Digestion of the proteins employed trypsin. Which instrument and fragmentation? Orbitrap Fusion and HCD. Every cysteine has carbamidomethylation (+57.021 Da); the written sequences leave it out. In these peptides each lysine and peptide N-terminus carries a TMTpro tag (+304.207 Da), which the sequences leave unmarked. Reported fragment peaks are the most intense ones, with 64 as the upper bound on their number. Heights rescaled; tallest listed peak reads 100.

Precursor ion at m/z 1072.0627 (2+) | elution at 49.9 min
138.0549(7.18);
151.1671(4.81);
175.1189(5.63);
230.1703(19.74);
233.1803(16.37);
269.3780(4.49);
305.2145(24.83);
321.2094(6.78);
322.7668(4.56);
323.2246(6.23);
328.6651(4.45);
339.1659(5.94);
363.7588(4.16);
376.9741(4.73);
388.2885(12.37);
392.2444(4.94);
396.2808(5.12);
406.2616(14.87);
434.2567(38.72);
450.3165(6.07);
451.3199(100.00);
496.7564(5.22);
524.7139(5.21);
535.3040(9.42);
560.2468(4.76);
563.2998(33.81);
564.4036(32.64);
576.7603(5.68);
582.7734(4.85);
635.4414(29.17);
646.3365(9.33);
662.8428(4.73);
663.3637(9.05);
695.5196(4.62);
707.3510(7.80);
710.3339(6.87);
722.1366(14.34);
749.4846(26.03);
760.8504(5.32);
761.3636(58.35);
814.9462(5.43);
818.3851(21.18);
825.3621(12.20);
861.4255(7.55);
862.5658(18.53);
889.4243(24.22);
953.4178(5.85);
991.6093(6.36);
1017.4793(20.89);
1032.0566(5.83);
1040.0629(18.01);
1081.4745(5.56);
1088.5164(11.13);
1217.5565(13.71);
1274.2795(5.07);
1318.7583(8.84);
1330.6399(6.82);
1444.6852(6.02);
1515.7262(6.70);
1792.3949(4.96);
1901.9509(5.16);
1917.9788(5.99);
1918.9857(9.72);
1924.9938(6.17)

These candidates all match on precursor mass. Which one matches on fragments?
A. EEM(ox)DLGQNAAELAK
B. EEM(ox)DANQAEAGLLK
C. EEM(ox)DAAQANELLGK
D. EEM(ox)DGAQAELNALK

D

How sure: 0.99
Marked peaks: {"451.3199": "y1", "564.4036": "y2", "635.4414": "y3", "749.4846": "y4", "862.5658": "y5", "991.6093": "y6", "1318.7583": "y10", "434.2567": "b1", "563.2998": "b2", "710.3339": "b3", "825.3621": "b4", "953.4178": "b6", "1081.4745": "b7", "646.3365": "b3-64", "761.3636": "b4-64", "818.3851": "b5-64", "889.4243": "b6-64", "1017.4793": "b7-64", "1088.5164": "b8-64", "1217.5565": "b9-64", "1330.6399": "b10-64", "1444.6852": "b11-64", "1515.7262": "b12-64", "406.2616": "a1", "535.3040": "a2", "1040.0629": "precursor-64(2+)", "305.2145": "tag ion"}